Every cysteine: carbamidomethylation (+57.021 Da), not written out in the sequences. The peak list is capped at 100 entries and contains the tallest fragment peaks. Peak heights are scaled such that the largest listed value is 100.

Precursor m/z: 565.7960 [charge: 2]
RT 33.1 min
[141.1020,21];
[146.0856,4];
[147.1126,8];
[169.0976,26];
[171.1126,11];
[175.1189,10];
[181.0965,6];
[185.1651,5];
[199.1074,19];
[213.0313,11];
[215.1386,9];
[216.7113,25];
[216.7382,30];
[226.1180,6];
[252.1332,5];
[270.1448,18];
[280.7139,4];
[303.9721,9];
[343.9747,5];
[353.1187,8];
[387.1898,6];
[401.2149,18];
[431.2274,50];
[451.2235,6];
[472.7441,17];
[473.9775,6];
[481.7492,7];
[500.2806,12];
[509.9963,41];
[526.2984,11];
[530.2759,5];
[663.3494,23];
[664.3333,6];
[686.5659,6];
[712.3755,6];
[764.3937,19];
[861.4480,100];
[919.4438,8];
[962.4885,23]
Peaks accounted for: y7 = 861.4480; y7^2 = 431.2274; b2 = 169.0976; y5 = 663.3494; y8 = 962.4885; a2 = 141.1020; y6 = 764.3937; internal PT = 199.1074; b3 = 270.1448; y3 = 401.2149; y8-H2O^2 = 472.7441; y4 = 500.2806; internal PT-CO = 171.1126; y1 = 175.1189; y8^2 = 481.7492; b7-H2O = 712.3755; internal PT-H2O = 181.0965; y9^2 = 530.2759; b3-H2O = 252.1332
Top hit: APTPTYVPER (confidence 99%)
Monoisotopic mass: 1129.5768 Da | Error: +0.6 ppm | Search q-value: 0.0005 | Protein match: Ankyrin repeat domain 33ba (ankrd33ba, A0A8N7UVK1) | Location: 449-458 | Taxon: Danio rerio | Observed mass: 1129.577 Da | Order not fixed by the main ion series: P8-E9

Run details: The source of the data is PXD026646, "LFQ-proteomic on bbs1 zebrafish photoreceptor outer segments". Sample species: Danio rerio. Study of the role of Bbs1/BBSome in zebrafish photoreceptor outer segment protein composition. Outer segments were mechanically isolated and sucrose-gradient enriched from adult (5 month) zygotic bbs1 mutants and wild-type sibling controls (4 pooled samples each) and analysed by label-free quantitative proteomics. Experimental condition: material: photoreceptor outer segments (retina); genotype: wild type sibling; time: adult, 5 months; extract: sucrose gradient enriched outer segments. The enzyme used for digestion was trypsin. For these measurements the instrument was Q Exactive HF and fragmentation was done by HCD.